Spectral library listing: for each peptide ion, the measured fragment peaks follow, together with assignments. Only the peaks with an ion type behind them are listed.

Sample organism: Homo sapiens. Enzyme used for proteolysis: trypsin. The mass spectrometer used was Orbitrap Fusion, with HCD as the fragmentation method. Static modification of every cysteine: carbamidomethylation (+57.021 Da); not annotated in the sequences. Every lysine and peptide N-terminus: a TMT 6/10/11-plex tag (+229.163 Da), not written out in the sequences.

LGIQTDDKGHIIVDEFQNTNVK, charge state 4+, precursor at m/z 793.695
101.071 -> 7.0 (Imm-Q)
110.071 -> 11.4 (Imm-H)
120.081 -> 15.6 (Imm-F)
216.098 -> 10.7 (NT internal)
230.170 -> 25.4 (whole tag)
276.134 -> 7.5 (FQ internal)
343.254 -> 6.1 (b1)
376.276 -> 100.0 (y1)
457.767 -> 7.0 (y6-H2O++)
475.344 -> 52.3 (y2)
508.625 -> 99.5 (b10+++)
513.360 -> 8.5 (b3)
546.319 -> 69.1 (b11+++)
572.360 -> 7.1 (y3-NH3)
584.014 -> 59.8 (b12+++)
589.388 -> 72.7 (y3)
617.038 -> 28.1 (b13+++)
641.419 -> 6.3 (b4)
655.380 -> 75.7 (b14+++)
665.393 -> 10.6 (b8++)
672.425 -> 5.1 (y4-H2O)
690.437 -> 50.2 (y4)
693.904 -> 34.7 (b9++)
698.394 -> 73.0 (b15+++)
747.417 -> 17.9 (b16+++)
753.427 -> 13.5 (b10-H2O++)
762.434 -> 65.8 (b10++)
786.469 -> 9.5 (y5-H2O)
787.454 -> 32.0 (y5-NH3)
790.105 -> 19.7 (b17+++)
804.479 -> 63.5 (y5)
818.977 -> 48.8 (b11++)
828.118 -> 8.0 (b18+++)
857.496 -> 12.6 (b6)
875.519 -> 33.5 (b12++)
915.513 -> 19.0 (y6-NH3)
925.053 -> 19.1 (b13++)
932.539 -> 15.8 (y6)
972.522 -> 15.1 (b7)
982.567 -> 38.6 (b14++)
1047.088 -> 33.3 (b15++)
1079.606 -> 6.2 (y7)
1120.623 -> 15.8 (b16++)
1184.655 -> 9.0 (b17++)
Estimated confidence: firm, 99%

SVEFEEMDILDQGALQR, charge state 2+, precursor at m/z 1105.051
175.119 -> 21.1 (y1)
230.170 -> 40.5 (whole tag)
286.150 -> 6.1 (y2-NH3)
289.207 -> 9.2 (a1)
303.177 -> 4.4 (y2)
317.202 -> 32.1 (b1)
388.274 -> 12.8 (a2)
398.259 -> 4.4 (b2-H2O)
416.270 -> 21.9 (b2)
517.320 -> 10.9 (a3)
544.318 -> 7.9 (y5)
545.313 -> 48.5 (b3)
655.356 -> 9.4 (y6-NH3)
664.388 -> 6.6 (a4)
672.379 -> 100.0 (y6)
692.381 -> 17.5 (b4)
787.408 -> 11.4 (y7)
793.427 -> 7.2 (a5)
821.424 -> 27.0 (b5)
900.488 -> 7.6 (y8)
922.469 -> 4.9 (a6)
950.467 -> 30.8 (b6)
1013.575 -> 50.1 (y9)
1081.509 -> 11.8 (b7)
1096.044 -> 16.6 (parent-H2O++)
1096.550 -> 25.5 (parent-NH3++)
1111.574 -> 5.3 (y10-NH3)
1128.599 -> 10.3 (y10)
1196.533 -> 59.8 (b8)
1259.641 -> 15.3 (y11)
1309.617 -> 23.4 (b9)
1370.672 -> 4.2 (y12-H2O)
1388.683 -> 18.4 (y12)
1422.692 -> 11.2 (b10)
1517.725 -> 12.1 (y13)
1537.730 -> 35.1 (b11)
1664.796 -> 22.9 (y14)
1775.825 -> 4.8 (b14-H2O)
1793.844 -> 17.4 (b14)
1892.899 -> 6.8 (y16)
Estimated confidence: firm, 99%

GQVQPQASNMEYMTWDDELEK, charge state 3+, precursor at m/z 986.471
104.053 -> 3.2 (Imm-M)
136.076 -> 9.6 (Imm-Y)
159.092 -> 6.5 (Imm-W)
226.119 -> 7.8 (QP internal)
230.170 -> 16.9 (whole tag)
297.155 -> 6.4 (PQA internal)
376.276 -> 33.3 (y1)
415.250 -> 10.3 (b2)
486.322 -> 4.5 (a3)
487.308 -> 3.1 (y2-H2O)
505.318 -> 25.4 (y2)
514.318 -> 19.7 (b3)
614.383 -> 8.9 (a4)
618.403 -> 15.8 (y3)
629.271 -> 3.7 (PQASNM internal)
642.377 -> 100.0 (b4)
729.434 -> 3.7 (y4-H2O)
747.444 -> 11.4 (y4)
862.474 -> 17.6 (y5)
867.489 -> 20.5 (b6)
910.530 -> 4.0 (a7)
938.528 -> 20.0 (b7)
977.500 -> 34.8 (y6)
1007.546 -> 3.1 (b8-H2O)
1025.561 -> 9.8 (b8)
1139.599 -> 10.7 (b9)
1146.559 -> 3.4 (y7-NH3)
1163.577 -> 19.0 (y7)
1164.580 -> 20.0 (y7 isotope)
1270.636 -> 5.9 (b10)
1395.671 -> 6.7 (y9)
1396.663 -> 9.7 (y9 isotope)
1399.686 -> 14.7 (b11)
1558.727 -> 5.7 (y10)
1559.722 -> 6.2 (y10 isotope)
1562.747 -> 3.9 (b12)
1563.749 -> 5.8 (b12 isotope)
Estimated confidence: firm, 99%

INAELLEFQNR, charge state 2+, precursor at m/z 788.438
101.071 -> 4.6 (Imm-Q)
112.087 -> 4.9 (Imm-R-NH3)
120.081 -> 21.0 (Imm-F)
158.091 -> 7.6 (y1-NH3)
175.119 -> 29.0 (y1)
230.170 -> 100.0 (whole tag)
243.134 -> 4.2 (EL internal)
272.135 -> 19.4 (y2-NH3)
276.134 -> 7.6 (FQ internal)
289.161 -> 6.1 (y2)
315.259 -> 43.9 (a1)
343.254 -> 47.4 (b1)
400.194 -> 5.7 (y3-NH3)
417.220 -> 6.0 (y3)
428.213 -> 3.9 (NAEL internal)
457.297 -> 26.0 (b2)
500.339 -> 10.3 (a3)
528.334 -> 17.8 (b3)
547.262 -> 8.7 (y4-NH3)
564.289 -> 51.7 (y4)
629.381 -> 8.5 (a4)
657.377 -> 57.6 (b4)
693.333 -> 15.5 (y5)
742.468 -> 5.8 (a5)
770.462 -> 63.6 (b5)
779.925 -> 61.6 (parent-NH3++)
806.416 -> 16.5 (y6)
883.546 -> 47.8 (b6)
919.501 -> 32.6 (y7)
984.593 -> 6.2 (a7)
1012.589 -> 70.7 (b7)
1048.542 -> 20.2 (y8)
1119.580 -> 23.7 (y9)
1159.658 -> 17.3 (b8)
1216.596 -> 14.7 (y10-NH3)
1233.623 -> 82.7 (y10)
1287.715 -> 10.2 (b9)
Estimated confidence: firm, 99%

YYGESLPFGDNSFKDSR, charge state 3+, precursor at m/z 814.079
120.081 -> 4.7 (Imm-F)
136.076 -> 5.8 (Imm-Y)
175.119 -> 9.6 (y1)
230.170 -> 30.8 (whole tag)
262.151 -> 100.0 (y2)
365.239 -> 9.9 (a1)
377.177 -> 3.2 (y3)
393.233 -> 19.8 (b1)
417.177 -> 4.0 (PFGD internal)
528.302 -> 3.4 (a2)
533.280 -> 4.7 (y7-NH3++)
541.794 -> 40.6 (y7++)
556.297 -> 10.8 (b2)
613.319 -> 6.9 (b3)
627.817 -> 3.3 (y9++)
714.368 -> 4.2 (a4)
741.367 -> 4.4 (y11-NH3++)
742.361 -> 21.5 (b4)
749.879 -> 29.1 (y11++)
801.399 -> 5.8 (a5)
806.421 -> 3.6 (y12++)
808.076 -> 11.3 (parent-H2O+++)
808.408 -> 20.5 (parent-NH3+++)
811.384 -> 9.7 (b5-H2O)
829.393 -> 41.3 (b5)
849.938 -> 7.6 (y13++)
914.481 -> 10.0 (a6)
924.470 -> 10.1 (b6-H2O)
942.478 -> 41.6 (b6)
1024.501 -> 14.9 (y16++)
1081.537 -> 3.8 (b15-NH3++)
1082.583 -> 8.4 (y7)
1090.042 -> 54.9 (b15++)
1133.548 -> 8.2 (b16++)
1237.604 -> 17.4 (y9-NH3)
1254.629 -> 7.8 (y9)
1358.647 -> 15.4 (b10)
1401.698 -> 4.9 (y10)
1481.729 -> 4.3 (y11-NH3)
1498.749 -> 22.8 (y11)
Estimated confidence: firm, 99%